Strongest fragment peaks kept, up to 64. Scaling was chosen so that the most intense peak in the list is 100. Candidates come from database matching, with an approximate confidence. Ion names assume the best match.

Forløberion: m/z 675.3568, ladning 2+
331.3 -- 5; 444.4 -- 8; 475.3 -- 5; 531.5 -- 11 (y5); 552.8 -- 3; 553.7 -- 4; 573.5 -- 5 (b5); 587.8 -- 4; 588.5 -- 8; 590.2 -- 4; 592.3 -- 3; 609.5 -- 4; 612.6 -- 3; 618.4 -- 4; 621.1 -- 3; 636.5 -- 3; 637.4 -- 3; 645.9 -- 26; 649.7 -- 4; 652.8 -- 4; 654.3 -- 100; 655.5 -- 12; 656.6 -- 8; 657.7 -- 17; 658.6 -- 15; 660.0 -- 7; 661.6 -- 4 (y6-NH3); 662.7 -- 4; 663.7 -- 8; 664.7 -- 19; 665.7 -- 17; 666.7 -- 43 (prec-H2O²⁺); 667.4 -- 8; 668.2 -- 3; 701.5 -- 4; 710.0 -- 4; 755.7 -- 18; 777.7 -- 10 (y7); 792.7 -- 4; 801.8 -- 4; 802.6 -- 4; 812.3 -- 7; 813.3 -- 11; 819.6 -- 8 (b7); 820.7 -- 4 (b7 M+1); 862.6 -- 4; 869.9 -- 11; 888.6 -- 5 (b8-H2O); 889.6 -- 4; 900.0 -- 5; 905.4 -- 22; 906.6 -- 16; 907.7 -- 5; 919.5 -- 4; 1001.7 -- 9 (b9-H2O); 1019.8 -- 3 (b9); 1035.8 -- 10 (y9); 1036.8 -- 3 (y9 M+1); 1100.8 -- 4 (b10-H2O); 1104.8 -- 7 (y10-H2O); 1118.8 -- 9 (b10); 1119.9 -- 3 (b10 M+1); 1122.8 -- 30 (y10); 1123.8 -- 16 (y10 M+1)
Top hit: NLSEEVFSIVGR, high
Elemental formula: C59H96N16O20 | Error: +0.3 ppm | Explained intensity: 29% | Backbone bonds with an ion: 6 of 11 | Observed mass: 1348.699 Da | Residues whose order the peaks leave open: N1-L2, V6-F7, S8-I9, G11-R12

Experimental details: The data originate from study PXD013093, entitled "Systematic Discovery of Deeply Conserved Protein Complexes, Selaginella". Source species: Selaginella moellendorffii. Sample details: run type: fraction series; material: green tissue; extract: native protein extract, size exclusion chromatography; fraction: SEC fraction 12. The digest was prepared with trypsin. Instrument: Orbitrap Fusion Lumos. The fragment scans are low resolution (about ±0.5 m/z).